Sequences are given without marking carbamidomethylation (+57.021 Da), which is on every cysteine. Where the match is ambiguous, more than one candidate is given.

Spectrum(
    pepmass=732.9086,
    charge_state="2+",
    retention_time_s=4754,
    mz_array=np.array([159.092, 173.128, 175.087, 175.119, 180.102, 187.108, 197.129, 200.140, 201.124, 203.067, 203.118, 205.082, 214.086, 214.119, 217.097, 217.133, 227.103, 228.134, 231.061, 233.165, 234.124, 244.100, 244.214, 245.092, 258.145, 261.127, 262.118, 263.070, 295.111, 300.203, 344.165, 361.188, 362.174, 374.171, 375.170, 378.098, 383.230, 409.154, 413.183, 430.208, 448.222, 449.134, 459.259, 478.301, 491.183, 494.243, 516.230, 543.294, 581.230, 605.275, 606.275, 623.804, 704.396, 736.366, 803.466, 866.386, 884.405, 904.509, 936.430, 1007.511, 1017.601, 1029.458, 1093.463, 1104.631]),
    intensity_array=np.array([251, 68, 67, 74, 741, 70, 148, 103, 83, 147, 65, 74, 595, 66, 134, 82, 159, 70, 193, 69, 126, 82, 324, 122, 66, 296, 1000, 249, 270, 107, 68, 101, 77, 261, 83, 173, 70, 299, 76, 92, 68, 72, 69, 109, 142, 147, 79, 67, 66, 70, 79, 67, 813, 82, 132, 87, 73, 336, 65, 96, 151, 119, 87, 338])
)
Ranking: {"FNVSITVPEFIAK": 0.99}
Calculated mass: 1463.8024 Da; Intensity explained: 37%; From protein: Lysine--tRNA ligase (EHI_047810, C4M7X2); Location: 28-40; Species: Entamoeba histolytica; Precursor neutral mass: 1463.803 Da; Order not shown by the fragments: F1-N2, P8-E9, F10-K13
Ion assignments:
200.14  y2-H2O
201.12  y2-NH3
234.12  a2
245.09  b2-NH3
262.12  b2
344.17  b3-NH3
361.19  b3
374.17  int PEF
430.21  b4-H2O
448.22  b4
478.30  y4
543.29  b5-H2O
704.40  y6
803.47  y7
904.51  y8
1017.60  y9
1104.63  y10

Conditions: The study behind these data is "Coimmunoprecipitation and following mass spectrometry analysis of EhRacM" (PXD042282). Organism of origin: Entamoeba histolytica HM-1:IMSS. Experimental condition: strain: HM-1:IMSS; material: trophozoites; genotype: empty vector (pEhEx-HA mock); treatment: DSP crosslinking; medium: BIS medium; extract: anti-HA co-immunoprecipitation eluate. Proteolytic enzyme: trypsin. Source instrument: Orbitrap Fusion Lumos.